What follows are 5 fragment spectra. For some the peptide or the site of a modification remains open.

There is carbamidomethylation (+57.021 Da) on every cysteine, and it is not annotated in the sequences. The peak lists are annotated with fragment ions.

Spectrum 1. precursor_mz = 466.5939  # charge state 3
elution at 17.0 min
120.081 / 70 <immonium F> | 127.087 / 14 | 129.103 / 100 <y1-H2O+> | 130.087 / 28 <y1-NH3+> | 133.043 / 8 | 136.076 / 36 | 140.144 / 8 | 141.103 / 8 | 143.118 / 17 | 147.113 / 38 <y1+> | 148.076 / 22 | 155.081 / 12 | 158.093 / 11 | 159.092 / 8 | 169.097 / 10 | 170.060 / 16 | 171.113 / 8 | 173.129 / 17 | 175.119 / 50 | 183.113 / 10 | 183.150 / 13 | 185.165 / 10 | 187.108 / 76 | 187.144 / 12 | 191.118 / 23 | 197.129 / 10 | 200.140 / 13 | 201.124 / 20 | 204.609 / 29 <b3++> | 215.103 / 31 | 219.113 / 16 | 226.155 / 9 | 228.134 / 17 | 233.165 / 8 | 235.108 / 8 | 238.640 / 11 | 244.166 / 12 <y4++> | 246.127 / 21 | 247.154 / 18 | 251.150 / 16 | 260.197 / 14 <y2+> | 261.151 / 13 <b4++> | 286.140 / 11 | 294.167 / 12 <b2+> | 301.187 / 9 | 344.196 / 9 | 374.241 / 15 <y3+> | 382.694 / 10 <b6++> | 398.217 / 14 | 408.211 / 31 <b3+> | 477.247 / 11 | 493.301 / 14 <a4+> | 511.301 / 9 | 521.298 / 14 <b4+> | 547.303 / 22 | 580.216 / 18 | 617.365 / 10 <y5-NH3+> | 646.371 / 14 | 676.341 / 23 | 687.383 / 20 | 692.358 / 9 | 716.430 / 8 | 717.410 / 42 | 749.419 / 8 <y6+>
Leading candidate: RHNLQDFINIK
Confidence in the match: almost certain, 99%
Runners-up: -
Specificity: one end was not made by the enzyme

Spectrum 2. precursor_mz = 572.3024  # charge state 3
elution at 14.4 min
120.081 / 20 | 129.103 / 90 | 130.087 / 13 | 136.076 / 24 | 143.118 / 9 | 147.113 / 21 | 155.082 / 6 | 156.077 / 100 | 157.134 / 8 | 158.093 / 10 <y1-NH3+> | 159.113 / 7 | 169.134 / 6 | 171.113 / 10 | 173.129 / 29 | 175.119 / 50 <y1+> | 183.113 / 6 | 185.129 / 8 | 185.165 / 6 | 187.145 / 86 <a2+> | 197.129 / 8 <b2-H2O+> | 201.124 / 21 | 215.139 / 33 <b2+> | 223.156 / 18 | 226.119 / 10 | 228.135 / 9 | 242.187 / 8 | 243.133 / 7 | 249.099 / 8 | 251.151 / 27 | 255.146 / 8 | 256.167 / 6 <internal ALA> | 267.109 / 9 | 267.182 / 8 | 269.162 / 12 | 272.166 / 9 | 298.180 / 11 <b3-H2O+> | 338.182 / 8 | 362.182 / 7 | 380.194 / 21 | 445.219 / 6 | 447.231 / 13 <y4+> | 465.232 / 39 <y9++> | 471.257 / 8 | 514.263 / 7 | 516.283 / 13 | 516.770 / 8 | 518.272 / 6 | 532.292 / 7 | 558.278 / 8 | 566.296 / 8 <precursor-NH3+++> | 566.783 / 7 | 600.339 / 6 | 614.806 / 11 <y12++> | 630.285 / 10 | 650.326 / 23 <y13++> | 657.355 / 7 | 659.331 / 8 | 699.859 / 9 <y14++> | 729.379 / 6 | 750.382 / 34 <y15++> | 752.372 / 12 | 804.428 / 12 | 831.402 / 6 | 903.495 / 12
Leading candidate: TITVALADGGRPDNTGR with an M+1 precursor
Confidence in the match: highly likely, 90%
Runners-up: -

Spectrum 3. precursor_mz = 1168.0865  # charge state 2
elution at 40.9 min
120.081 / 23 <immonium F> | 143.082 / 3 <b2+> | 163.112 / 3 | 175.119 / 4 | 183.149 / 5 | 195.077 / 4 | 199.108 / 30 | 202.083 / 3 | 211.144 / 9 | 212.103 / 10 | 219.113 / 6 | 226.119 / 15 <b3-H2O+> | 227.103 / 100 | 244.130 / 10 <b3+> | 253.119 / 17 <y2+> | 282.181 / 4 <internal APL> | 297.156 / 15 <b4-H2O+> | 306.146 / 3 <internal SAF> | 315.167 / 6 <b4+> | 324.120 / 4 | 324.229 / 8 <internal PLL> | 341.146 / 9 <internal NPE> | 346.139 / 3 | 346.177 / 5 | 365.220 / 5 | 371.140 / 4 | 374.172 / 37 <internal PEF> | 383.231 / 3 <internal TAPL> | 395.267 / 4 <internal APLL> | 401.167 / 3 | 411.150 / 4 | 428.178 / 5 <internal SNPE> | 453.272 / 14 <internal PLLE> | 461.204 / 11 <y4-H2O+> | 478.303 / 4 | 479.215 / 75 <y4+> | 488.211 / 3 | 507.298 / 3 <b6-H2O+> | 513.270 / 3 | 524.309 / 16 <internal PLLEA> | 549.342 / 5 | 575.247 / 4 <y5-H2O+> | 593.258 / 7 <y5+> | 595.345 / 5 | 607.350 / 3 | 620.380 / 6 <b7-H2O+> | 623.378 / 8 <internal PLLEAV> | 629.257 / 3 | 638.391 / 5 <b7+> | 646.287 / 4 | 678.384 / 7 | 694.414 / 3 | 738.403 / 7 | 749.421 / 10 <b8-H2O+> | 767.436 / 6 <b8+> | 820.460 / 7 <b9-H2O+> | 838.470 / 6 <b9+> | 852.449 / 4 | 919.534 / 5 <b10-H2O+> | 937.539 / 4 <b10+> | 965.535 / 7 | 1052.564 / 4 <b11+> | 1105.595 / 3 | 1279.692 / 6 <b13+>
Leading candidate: AATAPLLEAVDNLSAFASNPEFS
Confidence in the match: highly likely, 90%
Runners-up: -
Specificity: one end was not made by the enzyme

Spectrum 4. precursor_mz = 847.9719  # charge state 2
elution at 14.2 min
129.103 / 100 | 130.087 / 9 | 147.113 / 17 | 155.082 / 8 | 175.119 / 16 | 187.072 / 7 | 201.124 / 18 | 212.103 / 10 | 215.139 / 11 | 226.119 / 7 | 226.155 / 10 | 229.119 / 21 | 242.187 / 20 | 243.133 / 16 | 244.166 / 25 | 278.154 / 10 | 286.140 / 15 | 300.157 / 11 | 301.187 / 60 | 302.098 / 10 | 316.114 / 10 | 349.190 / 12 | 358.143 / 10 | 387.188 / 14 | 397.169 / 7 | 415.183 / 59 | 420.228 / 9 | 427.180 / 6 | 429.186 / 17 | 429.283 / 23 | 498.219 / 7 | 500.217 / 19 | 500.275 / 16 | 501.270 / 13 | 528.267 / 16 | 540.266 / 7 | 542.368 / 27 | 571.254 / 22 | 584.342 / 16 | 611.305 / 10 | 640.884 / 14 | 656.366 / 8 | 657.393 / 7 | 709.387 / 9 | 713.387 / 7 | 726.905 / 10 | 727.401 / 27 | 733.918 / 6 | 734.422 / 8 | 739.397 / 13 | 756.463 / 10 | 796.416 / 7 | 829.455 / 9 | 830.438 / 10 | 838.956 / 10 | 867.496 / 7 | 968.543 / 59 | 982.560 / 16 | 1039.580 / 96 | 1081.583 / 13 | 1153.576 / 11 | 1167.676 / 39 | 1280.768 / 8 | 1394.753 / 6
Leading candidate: none found

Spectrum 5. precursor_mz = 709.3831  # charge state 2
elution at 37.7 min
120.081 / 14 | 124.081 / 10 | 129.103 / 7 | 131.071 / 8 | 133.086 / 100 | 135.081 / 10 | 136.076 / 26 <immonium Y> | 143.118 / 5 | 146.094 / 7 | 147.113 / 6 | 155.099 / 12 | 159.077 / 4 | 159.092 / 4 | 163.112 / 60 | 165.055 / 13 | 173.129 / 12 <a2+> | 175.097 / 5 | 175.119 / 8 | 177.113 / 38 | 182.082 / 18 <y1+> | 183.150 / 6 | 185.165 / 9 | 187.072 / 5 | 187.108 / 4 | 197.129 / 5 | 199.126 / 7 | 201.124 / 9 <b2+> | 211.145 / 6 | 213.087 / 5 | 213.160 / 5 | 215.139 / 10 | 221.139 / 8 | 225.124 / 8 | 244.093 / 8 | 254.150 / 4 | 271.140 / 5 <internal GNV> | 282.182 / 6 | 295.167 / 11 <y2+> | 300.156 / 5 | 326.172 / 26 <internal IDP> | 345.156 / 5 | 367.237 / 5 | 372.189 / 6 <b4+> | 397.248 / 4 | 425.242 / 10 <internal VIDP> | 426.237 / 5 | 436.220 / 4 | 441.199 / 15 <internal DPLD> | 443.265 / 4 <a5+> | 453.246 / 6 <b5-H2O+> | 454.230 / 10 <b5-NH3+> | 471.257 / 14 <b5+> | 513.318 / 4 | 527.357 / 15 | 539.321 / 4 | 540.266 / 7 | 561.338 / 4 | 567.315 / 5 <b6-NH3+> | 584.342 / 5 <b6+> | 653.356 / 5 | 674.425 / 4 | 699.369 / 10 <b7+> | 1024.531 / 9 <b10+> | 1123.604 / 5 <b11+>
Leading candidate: SLGNVIDPLDVIY
Confidence in the match: almost certain, 99%
Runners-up: -
Specificity: one end was not made by the enzyme

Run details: The specimen is from Homo sapiens. The digesting enzyme was trypsin. Data were collected with HCD fragmentation on Q Exactive Plus.